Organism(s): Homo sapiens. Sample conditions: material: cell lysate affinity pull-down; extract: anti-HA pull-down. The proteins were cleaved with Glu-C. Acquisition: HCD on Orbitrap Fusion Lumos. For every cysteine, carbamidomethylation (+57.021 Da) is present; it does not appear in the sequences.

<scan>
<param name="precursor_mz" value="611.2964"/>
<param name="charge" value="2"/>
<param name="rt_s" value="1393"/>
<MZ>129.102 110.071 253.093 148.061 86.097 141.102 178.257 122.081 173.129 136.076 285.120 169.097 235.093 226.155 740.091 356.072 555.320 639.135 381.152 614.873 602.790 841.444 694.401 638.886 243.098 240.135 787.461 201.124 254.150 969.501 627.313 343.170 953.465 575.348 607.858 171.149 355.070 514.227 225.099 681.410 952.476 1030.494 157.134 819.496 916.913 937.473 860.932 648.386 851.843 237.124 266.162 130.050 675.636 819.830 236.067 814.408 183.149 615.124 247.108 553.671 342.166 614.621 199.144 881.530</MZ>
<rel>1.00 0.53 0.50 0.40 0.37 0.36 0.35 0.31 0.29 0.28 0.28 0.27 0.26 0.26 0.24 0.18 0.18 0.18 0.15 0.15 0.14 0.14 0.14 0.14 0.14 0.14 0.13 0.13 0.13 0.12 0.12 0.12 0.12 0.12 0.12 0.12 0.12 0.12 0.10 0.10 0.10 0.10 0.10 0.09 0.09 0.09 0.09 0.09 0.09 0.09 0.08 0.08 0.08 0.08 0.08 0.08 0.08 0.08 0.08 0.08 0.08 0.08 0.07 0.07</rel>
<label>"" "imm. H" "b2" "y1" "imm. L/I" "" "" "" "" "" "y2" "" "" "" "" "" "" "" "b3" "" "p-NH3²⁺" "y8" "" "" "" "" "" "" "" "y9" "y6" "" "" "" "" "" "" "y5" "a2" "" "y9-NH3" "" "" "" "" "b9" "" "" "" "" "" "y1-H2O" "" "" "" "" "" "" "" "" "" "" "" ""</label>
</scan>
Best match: DHQTLLSAAHE (prob. 99%)
Modifications: none; Chemical formula: C51H80N16O19; Monoisotopic mass: 1220.5786 Da; Mass error: -0.3 ppm; Matched intensity: 29%; Cleavages seen: 6 of 10; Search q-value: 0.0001; Species: Homo sapiens; Order not shown by the fragments: D1-H2, T4-L5, S7-A9